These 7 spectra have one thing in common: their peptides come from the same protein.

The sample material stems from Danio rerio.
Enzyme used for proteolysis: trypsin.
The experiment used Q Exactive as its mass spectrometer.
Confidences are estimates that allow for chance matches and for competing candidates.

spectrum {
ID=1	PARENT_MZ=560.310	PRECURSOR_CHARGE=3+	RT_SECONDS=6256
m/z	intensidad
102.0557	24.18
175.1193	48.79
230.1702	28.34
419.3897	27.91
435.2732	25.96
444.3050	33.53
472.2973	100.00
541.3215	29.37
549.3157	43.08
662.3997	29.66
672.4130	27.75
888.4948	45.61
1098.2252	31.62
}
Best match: [+229.1629]-LESLTDEINFLR 99%
Fragment annotation:
102.06  E immonium
175.12  y1
230.17  tag ion
435.27  y3
444.31  a2
472.30  b2
541.32  b3-H2O
549.32  y4
662.40  y5
672.41  b4
888.49  b6

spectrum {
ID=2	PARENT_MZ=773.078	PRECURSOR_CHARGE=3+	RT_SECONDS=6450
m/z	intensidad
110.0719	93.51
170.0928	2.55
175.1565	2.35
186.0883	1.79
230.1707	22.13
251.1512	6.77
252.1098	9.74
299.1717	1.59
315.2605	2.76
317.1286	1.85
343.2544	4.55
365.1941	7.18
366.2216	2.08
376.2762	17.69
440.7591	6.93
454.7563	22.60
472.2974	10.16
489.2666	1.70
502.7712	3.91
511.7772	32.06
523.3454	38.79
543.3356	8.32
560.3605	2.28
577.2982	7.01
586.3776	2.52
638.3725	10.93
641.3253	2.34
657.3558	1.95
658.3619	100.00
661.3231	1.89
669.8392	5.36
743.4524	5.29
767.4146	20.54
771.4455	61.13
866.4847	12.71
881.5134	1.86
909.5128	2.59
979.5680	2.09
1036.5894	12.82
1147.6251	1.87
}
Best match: [+229.1629]-LEADLHNMQGLVEDFK[+229.1629] 99%
Fragment annotation:
110.07  H immonium
186.09  internal-QG
230.17  tag ion
251.15  internal-LH
252.11  internal-HN
299.17  internal-QGL
315.26  a1
317.13  internal-MQG
343.25  b1
365.19  internal-LHN
376.28  y1
454.76  b6++
472.30  b2
502.77  b7-H2O++
511.78  b7++
523.35  y2
543.34  b3
577.30  b8++
638.37  y3
641.33  b9++
658.36  b4
661.32  b10-NH3++
669.84  b10++
743.45  a5
767.41  y4
771.45  b5
866.48  y5
979.57  y6
1036.59  y7
1147.63  y8-NH3

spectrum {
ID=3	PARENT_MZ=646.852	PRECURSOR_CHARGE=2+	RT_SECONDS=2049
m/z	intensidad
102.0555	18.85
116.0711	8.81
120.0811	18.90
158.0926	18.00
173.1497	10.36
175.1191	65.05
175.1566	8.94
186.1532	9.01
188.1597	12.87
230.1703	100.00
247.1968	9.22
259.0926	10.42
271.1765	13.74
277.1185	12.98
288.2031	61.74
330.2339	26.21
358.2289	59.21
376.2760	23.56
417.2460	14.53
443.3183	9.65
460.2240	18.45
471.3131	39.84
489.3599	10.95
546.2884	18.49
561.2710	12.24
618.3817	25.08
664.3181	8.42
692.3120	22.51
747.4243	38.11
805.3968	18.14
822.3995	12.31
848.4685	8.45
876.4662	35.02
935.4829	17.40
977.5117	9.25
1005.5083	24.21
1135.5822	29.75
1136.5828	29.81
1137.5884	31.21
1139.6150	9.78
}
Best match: [+229.1629]-QIFEEEIR 99%
Fragment annotation:
102.06  E immonium
120.08  F immonium
158.09  y1-NH3
175.12  y1
230.17  tag ion
259.09  internal-EE
271.18  y2-NH3
277.12  internal-FE
288.20  y2
330.23  a1
358.23  b1
417.25  y3
443.32  a2
471.31  b2
546.29  y4
618.38  b3
747.42  b4
822.40  y6
848.47  a5
876.47  b5
935.48  y7
977.51  a6
1005.51  b6

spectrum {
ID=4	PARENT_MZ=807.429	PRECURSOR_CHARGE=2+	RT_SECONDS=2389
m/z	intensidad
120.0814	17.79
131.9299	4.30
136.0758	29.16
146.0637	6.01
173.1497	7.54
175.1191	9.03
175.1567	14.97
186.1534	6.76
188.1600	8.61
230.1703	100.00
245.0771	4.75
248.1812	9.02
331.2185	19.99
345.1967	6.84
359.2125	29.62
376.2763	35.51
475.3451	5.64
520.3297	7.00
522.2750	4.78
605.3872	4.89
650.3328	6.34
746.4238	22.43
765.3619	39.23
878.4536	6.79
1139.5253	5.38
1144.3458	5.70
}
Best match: [+229.1629]-EYQDLM[+15.9949]NVK[+229.1629] 99%
Fragment annotation:
136.08  Y immonium
230.17  tag ion
331.22  a1
359.21  b1
376.28  y1
475.35  y2
522.28  b2
650.33  b3
765.36  b4
878.45  b5
1139.53  b7

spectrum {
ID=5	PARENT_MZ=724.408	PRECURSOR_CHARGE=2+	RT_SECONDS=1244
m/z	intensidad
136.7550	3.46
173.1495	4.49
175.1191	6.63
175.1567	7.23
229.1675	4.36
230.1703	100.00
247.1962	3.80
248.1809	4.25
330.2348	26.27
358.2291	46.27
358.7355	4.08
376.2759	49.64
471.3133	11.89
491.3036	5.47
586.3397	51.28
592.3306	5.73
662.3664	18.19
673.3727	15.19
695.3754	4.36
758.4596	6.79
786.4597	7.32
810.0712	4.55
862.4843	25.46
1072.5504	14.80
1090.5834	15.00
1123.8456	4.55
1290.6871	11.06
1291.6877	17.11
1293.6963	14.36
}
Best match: [+229.1629]-QLDSLGNDK[+229.1629] 99%
Fragment annotation:
230.17  tag ion
330.23  a1
358.23  b1
376.28  y1
471.31  b2
491.30  y2
586.34  b3
662.37  y4
673.37  b4
758.46  a5
786.46  b5
862.48  y6
1072.55  b8

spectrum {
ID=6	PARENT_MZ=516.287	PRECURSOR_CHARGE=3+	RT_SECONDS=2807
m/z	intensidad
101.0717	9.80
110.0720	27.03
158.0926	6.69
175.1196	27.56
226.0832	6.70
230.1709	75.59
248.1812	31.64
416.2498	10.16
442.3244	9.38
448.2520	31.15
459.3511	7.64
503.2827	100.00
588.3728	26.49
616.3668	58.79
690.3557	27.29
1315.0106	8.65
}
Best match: [+229.1629]-WSLLQNQTATR 99%
Fragment annotation:
101.07  Q immonium
158.09  y1-NH3
175.12  y1
230.17  tag ion
416.25  b1
448.25  y4
503.28  b2
588.37  a3
616.37  b3
690.36  y6

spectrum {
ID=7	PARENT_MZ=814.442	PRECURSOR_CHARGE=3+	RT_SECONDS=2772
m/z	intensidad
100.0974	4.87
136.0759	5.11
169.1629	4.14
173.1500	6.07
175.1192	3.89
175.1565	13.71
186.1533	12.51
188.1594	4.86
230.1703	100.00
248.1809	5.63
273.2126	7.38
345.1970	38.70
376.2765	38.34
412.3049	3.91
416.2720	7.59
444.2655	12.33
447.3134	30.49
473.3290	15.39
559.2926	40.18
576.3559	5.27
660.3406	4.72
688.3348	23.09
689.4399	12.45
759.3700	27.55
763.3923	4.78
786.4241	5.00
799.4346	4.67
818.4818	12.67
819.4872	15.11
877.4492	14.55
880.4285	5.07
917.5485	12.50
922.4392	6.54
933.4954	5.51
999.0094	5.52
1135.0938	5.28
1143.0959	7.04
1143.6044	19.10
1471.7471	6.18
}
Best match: [+229.1629]-DVDEAYMNK[+229.1629]VELEAK[+229.1629] 99%
Fragment annotation:
136.08  Y immonium
230.17  tag ion
345.20  b1
376.28  y1
416.27  a2
444.27  b2
447.31  y2
559.29  b3
576.36  y3
660.34  a4
688.33  b4
689.44  y4
759.37  b5
818.48  y5
917.55  y6
922.44  b6
933.50  b12++

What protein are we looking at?
Keratin, type II cytoskeletal 8 (krt8, Q6NWF6).

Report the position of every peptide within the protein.
WSLLQNQTATR (147-157), QLDSLGNDK (174-182), LEADLHNMQGLVEDFK (185-200), DVDEAYMNKVELEAK (223-237), LESLTDEINFLR (238-249), QIFEEEIR (250-257), EYQDLMNVK (397-405).

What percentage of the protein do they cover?
Together they cover 80 out of 520 residues (15%).